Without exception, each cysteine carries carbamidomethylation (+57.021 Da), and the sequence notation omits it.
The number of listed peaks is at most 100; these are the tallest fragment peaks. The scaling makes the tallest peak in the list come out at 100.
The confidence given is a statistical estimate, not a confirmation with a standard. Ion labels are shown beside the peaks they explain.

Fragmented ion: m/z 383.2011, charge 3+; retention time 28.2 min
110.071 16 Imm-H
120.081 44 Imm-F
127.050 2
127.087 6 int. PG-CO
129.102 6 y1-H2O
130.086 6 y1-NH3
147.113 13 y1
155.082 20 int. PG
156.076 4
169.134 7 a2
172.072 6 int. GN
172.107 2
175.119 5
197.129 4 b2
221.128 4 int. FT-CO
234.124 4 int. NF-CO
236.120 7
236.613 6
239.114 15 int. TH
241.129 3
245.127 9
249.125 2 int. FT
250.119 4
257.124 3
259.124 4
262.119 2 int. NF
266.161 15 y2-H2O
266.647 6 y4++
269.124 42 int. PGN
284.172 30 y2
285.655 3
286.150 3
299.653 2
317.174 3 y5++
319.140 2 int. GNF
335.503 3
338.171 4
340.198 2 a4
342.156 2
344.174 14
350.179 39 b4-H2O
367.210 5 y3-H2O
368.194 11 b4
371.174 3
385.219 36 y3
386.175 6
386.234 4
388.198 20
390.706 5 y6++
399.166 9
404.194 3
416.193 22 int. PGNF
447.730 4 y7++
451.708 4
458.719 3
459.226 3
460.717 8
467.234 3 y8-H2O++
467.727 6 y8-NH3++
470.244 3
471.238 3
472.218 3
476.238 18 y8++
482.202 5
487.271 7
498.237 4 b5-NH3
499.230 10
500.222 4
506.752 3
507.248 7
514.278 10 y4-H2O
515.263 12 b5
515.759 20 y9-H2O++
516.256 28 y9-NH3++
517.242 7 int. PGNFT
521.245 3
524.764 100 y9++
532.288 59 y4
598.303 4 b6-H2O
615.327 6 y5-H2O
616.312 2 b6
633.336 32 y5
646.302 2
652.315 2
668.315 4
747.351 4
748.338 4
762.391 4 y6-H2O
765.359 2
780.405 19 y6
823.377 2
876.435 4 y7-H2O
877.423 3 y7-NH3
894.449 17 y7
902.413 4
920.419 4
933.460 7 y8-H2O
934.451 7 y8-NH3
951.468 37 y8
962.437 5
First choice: VPGNFTFTHK (99%)
Modified residues: none | Matched intensity: 78% | Cleavages seen: 9 of 9 | Observed mass: 1146.581 Da

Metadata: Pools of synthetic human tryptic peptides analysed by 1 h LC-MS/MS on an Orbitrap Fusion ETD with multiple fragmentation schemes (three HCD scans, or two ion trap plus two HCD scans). Conditions of this sample: run type: standard. Fragmentation method: HCD. The peptides are synthetic standards.